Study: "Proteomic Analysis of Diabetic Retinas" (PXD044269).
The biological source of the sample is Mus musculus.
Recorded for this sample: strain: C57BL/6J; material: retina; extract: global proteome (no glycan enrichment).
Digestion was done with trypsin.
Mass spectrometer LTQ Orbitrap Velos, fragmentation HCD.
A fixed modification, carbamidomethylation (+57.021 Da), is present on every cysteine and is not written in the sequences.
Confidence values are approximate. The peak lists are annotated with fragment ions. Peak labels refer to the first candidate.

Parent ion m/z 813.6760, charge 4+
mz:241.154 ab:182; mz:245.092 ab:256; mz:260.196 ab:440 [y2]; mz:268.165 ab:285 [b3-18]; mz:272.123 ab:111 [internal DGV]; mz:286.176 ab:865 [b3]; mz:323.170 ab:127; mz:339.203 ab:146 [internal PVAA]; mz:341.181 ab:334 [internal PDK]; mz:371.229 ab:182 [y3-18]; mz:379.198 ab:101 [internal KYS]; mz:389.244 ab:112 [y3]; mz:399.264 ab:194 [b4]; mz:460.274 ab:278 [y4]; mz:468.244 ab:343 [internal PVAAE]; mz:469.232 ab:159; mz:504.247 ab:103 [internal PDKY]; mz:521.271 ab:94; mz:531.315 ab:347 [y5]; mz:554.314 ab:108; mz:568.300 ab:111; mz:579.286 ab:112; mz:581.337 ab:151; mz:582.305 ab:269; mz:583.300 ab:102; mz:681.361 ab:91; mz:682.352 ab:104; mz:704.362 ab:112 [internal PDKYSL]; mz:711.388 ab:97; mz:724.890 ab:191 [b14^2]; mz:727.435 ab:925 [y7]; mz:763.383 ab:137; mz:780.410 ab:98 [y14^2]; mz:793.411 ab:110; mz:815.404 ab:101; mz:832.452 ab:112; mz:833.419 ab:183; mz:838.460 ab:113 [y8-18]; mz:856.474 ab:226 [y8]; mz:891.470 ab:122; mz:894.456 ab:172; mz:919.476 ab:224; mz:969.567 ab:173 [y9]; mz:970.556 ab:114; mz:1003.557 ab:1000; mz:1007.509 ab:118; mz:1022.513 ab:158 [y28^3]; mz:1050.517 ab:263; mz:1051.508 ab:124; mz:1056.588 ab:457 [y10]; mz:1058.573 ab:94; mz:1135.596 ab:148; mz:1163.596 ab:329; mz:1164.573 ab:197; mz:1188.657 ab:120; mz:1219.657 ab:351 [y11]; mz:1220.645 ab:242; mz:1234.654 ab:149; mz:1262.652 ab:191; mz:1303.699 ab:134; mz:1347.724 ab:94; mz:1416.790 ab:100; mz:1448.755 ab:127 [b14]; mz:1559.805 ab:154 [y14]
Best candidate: SVVLMSHLGRPDGVPM(+15.99)PDKYSLEPVAAELK (prob. 85%)
PTMs: oxidation on M16; Formula: C144H235N37O44S2; Precursor error: +0.6 ppm; Explained intensity: 51%; Bond coverage: 14 of 29; Protein's organism: Mus musculus; Observed mass: 3250.675 Da; Residues the ladder does not order: S1-V2, M5-V14, P15-M16, P17-K19, P24-V25, L29-K30